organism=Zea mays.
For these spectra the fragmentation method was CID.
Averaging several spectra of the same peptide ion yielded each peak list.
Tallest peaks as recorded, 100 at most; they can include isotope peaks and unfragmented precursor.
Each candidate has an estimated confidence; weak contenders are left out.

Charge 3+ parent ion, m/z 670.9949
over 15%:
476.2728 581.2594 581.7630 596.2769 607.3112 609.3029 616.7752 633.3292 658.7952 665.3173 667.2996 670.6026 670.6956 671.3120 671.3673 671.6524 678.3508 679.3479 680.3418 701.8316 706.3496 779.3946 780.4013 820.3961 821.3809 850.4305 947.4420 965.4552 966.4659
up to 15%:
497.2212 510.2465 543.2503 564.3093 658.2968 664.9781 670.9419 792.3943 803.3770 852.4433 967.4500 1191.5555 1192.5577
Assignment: FPNHIPNPEDATAMSLTR 0.99
Formula: C87H135N25O28S; Order not fixed by the main ion series: F1-I5, P8-E9, S15-R18
Annotated peaks: 678.35 y6, 820.40 b7, 607.31 y5, 581.26 b10 2+, 779.39 y7, 965.46 y9, 596.28 y11 2+, 581.76 b10 2+ M+1, 667.30 b12 2+, 966.47 y9 M+1, 850.43 y8, 609.30 b5, 947.44 y9-H2O, 476.27 y4, 679.35 y6 M+1, 780.40 y7 M+1, 680.34 y6 M+2, 706.35 b6, 658.80 b12-H2O 2+ M+1, 616.78 b11 2+, 664.98 precursor-H2O 3+, 658.30 b12-H2O 2+, 792.39 a7, 803.38 b7-NH3, 1191.56 y11